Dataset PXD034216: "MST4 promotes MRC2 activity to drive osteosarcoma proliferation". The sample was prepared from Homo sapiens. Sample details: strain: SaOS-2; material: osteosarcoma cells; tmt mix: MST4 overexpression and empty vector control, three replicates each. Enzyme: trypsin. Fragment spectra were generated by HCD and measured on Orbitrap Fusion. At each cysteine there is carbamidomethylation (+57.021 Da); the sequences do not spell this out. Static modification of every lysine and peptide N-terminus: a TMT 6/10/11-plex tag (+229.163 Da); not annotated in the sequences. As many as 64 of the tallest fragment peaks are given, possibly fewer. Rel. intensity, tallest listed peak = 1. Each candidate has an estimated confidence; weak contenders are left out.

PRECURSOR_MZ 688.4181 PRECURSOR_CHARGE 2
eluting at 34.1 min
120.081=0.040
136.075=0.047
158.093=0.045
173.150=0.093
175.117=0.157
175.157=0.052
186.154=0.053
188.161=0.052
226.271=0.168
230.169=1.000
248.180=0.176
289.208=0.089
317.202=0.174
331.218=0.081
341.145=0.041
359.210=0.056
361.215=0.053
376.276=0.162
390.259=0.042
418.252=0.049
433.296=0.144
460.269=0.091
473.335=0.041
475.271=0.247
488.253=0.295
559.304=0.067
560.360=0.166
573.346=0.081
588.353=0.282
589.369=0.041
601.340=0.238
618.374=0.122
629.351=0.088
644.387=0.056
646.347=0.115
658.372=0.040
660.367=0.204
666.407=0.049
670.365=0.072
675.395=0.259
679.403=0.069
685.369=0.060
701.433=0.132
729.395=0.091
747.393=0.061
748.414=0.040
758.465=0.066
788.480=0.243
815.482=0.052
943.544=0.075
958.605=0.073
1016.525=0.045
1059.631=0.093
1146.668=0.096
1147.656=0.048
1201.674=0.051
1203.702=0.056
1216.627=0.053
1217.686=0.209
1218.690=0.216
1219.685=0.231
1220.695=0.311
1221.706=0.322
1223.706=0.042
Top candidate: STGILGGQGK (confidence 99%)
PTMs: only the fixed ones; Formula: C54[13C]8H108N14[15N]2O18; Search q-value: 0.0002; Source protein: 1-phosphatidylinositol 3-phosphate 5-kinase (PIKFYVE, Q9Y2I7); Residues: 2053-2062; Observed mass: 1374.822 Da; Residues the ladder does not order: none
Peak labels: tag ion at 230.169, b4 at 588.353, y5 at 675.395, b3 at 475.271, y6 at 788.480, y4-NH3 at 601.340, b1 at 317.202, a4 at 560.360, y1 at 376.276, y2 at 433.296, b5 at 701.433, y4 at 618.374, y9 at 1059.631, a1 at 289.208, b8 at 943.544, y8 at 958.605, parent-H2O 2+ at 679.403, b6 at 758.465, b7 at 815.482, b2 at 418.252, a2 at 390.259, y5-NH3 at 658.372